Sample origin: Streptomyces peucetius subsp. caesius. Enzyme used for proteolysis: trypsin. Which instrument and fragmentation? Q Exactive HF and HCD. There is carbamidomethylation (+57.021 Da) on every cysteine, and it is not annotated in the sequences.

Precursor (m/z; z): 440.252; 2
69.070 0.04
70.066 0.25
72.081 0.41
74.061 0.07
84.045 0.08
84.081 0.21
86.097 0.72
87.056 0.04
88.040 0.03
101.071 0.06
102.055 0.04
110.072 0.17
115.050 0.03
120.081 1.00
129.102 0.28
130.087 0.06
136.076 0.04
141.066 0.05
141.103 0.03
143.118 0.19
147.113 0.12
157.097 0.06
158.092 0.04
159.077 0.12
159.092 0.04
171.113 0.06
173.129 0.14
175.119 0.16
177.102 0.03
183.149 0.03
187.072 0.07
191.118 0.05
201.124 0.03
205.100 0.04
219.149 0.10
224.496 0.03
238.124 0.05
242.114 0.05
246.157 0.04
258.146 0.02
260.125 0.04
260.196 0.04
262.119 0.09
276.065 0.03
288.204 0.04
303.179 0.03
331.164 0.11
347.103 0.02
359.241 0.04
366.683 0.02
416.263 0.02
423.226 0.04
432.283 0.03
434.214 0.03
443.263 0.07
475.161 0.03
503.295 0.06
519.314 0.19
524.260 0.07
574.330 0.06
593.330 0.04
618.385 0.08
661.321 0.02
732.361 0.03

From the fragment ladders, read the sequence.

A neutral mass of 878.489 Da follows from the precursor at m/z 440.252 with charge 2+.

y ladder, starting at 19.018 for water plus a proton, read from the C-terminus:
y1 147.113: +128.095 = K
y2 260.196: +113.083 = L/I
y4 432.283: +172.087 = a gap consistent with A + T
y5 519.314: +87.031 = S
y6 618.385: +99.071 = V
The whole peptide (MH+) lies 261.11 above the last y ion, matching a gap consistent with F + N

b series (read from the N-terminus; start 1.007, a proton):
b(n) 115.050: +114.043 = maybe N, or G + G
b(n) 262.119: +147.069 = F

The steps fix <gap 114.043>FVS<gap 172.087>LK, where a mass stands for residues that they leave open. Leu and Ile weigh the same, so both are written L.

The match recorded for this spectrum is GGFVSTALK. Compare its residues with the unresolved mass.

The gap of 114.043 is GG, calculated 114.043.
The gap of 172.087 is TA, calculated 172.085.
Whole peptide: calculated 878.486 Da, measured 878.489.

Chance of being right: 99%
Ion assignments: 72.081 -> imm. V, 74.061 -> imm. T, 84.081 -> imm. K-NH3, 86.097 -> imm. L/I, 87.056 -> a2, 115.050 -> b2, 120.081 -> imm. F, 129.102 -> y1-H2O, 130.087 -> y1-NH3, 147.113 -> y1, 242.114 -> internal STA-H2O, 260.125 -> internal STA, 260.196 -> y2, 262.119 -> b3, 432.283 -> y4, 519.314 -> y5, 618.385 -> y6